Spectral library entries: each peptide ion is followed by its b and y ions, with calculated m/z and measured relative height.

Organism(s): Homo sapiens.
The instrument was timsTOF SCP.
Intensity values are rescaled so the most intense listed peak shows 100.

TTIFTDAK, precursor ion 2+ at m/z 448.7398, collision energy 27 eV
333.177 : 41 (y3)
434.225 : 37 (y4)
564.303 : 60 (b5)
581.293 : 100 (y5)
694.377 : 43 (y6)
795.425 : 26 (y7)

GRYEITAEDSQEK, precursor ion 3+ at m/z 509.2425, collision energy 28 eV
377.193 : 100 (b3)
404.214 : 66 (y3)
491.246 : 56 (y4)
506.236 : 59 (b4)
606.273 : 33 (y5)
619.320 : 62 (b5)
690.307 : 74 (b12(2+))
720.367 : 89 (b6)
735.316 : 93 (y6)
791.405 : 57 (b7)
806.353 : 63 (y7)
907.400 : 65 (y8)

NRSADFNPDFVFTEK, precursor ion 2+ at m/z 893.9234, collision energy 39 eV
377.203 : 76 (y3)
524.271 : 88 (y4)
544.247 : 83 (b5)
623.340 : 83 (y5)
770.408 : 84 (y6)
805.359 : 100 (b7)
885.435 : 87 (y7)
1017.438 : 48 (b9)

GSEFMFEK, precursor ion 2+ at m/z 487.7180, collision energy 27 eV
276.155 : 47 (y2)
423.224 : 100 (y3)
552.212 : 43 (b5)
554.264 : 67 (y4)
701.333 : 53 (y5)
830.375 : 56 (y6)

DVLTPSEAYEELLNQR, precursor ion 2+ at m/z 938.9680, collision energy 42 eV
328.187 : 69 (b3)
417.220 : 52 (y3)
429.234 : 89 (b4)
530.305 : 100 (y4)
813.399 : 42 (b8)
901.474 : 39 (y7)
1135.574 : 67 (y9)

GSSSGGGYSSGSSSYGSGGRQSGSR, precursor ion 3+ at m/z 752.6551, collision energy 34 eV
433.168 : 90 (b6)
653.253 : 84 (b8)
715.324 : 100 (y15(2+))
740.285 : 86 (b9)
802.356 : 82 (y17(2+))
883.888 : 99 (y18(2+))
940.910 : 71 (y20(2+))
971.370 : 39 (b12)

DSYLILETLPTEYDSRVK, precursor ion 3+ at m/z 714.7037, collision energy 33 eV
366.130 : 69 (b3)
479.214 : 100 (b4)
489.314 : 61 (y4)
547.777 : 45 (y9(2+))
592.298 : 36 (b5)
604.320 : 43 (y10(2+))
654.843 : 40 (y11(2+))
719.365 : 56 (y12(2+))
775.907 : 50 (y13(2+))
832.449 : 55 (y14(2+))
888.991 : 66 (y15(2+))
997.495 : 5 (y8)
1094.548 : 32 (y9)
1207.632 : 32 (y10)
1437.722 : 15 (y12)

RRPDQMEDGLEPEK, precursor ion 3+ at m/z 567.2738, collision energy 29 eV
263.148 : 36 (b4(2+))
373.208 : 51 (y3)
514.733 : 52 (b8(2+))
525.289 : 33 (b4)
543.243 : 51 (b9(2+))
664.307 : 100 (b11(2+))
672.356 : 20 (y6)
777.354 : 69 (b13(2+))
913.431 : 4 (b7)
916.426 : 29 (y8)

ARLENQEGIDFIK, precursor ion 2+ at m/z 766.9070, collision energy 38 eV
341.230 : 90 (b3)
407.265 : 100 (y3)
522.292 : 95 (y4)
584.315 : 81 (b5)
692.398 : 57 (y6)
712.374 : 54 (b6)
821.440 : 89 (y7)
841.416 : 77 (b7)
1011.522 : 27 (b9)
1126.549 : 55 (b10)
1386.701 : 80 (b12)